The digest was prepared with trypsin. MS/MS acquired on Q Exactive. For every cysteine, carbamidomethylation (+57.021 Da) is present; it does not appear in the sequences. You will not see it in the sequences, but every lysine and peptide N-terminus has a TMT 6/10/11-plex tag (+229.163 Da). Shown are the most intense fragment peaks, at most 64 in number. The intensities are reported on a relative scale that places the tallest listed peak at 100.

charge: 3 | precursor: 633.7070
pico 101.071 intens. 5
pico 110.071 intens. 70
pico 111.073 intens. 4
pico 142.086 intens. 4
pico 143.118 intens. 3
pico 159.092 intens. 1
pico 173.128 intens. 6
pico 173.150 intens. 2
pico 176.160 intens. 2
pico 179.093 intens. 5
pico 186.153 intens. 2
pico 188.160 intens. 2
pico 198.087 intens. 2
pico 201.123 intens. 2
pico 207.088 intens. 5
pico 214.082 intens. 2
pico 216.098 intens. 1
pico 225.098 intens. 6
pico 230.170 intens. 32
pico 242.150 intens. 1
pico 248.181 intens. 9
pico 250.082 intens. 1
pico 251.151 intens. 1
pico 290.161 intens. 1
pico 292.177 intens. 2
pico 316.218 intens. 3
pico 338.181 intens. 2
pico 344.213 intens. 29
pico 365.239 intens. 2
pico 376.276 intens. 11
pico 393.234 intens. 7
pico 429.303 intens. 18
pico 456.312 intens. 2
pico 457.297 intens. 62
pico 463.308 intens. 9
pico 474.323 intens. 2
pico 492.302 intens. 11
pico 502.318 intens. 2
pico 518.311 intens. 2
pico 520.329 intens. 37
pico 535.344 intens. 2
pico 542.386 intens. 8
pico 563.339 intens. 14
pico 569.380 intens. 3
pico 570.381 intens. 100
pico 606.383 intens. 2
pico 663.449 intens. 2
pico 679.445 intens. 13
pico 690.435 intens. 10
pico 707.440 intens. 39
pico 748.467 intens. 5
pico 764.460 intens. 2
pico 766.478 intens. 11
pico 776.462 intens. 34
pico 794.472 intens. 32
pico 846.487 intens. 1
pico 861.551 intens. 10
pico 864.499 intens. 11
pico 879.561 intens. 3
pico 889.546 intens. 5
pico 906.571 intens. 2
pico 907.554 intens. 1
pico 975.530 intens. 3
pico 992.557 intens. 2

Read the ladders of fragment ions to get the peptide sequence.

The precursor's neutral mass is 1898.099 Da, given m/z 633.7070 and charge 3+.

Here is the y series, read from the C-terminus and starting from water plus a proton (19.018):
y1 376.276: +357.258 = K(+229.16)
y2 463.308: +87.032 = S
y3 520.329: +57.021 = G
y5 690.435: +170.106 = perhaps A + V, or G + L/I (order unknown)
y7 864.499: +174.064 = maybe S + S
y8 992.557: +128.058 = Q
Step from the last y ion to MH+: 906.55 = residues left unassigned

For the b series, read from the N-terminus and start from a proton (1.007):
b1 344.213: +343.206 = N with the terminal +229.16
b2 457.297: +113.084 = L/I
b3 570.381: +113.084 = L/I
b4 707.440: +137.059 = H
b5 794.472: +87.032 = S
b6 907.554: +113.082 = L/I

That gives NLLHSLQ[174.064][170.106]GSK; these steps do not settle the rest. L = Leu or Ile.

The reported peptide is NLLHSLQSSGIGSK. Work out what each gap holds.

174.064: SS, 174.064 by calculation
170.106: GI, 170.106 by calculation
Total: 1898.099 Da calculated, 1898.099 Da from the precursor.

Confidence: 0.99
Peak assignments: 101.07 -> immonium Q | 110.07 -> immonium H | 111.07 -> immonium H 13C | 173.13 -> internal SL-CO | 198.09 -> internal QS-H2O | 201.12 -> internal SL | 207.09 -> internal HS-H2O | 216.10 -> internal QS | 225.10 -> internal HS | 230.17 -> whole tag | 242.15 -> internal LQ | 251.15 -> internal LH | 316.22 -> a1 | 338.18 -> internal LHS | 344.21 -> b1 | 376.28 -> y1 | 429.30 -> a2 | 457.30 -> b2 | 463.31 -> y2 | 502.32 -> y3-H2O | 518.31 -> b7 2+ | 520.33 -> y3 | 542.39 -> a3 | 570.38 -> b3 | 679.45 -> a4 | 690.44 -> y5 | 707.44 -> b4 | 766.48 -> a5 | 776.46 -> b5-H2O | 794.47 -> b5 | 846.49 -> y7-H2O | 864.50 -> y7 | 879.56 -> a6 | 889.55 -> b6-H2O | 907.55 -> b6 | 975.53 -> y8-NH3 | 992.56 -> y8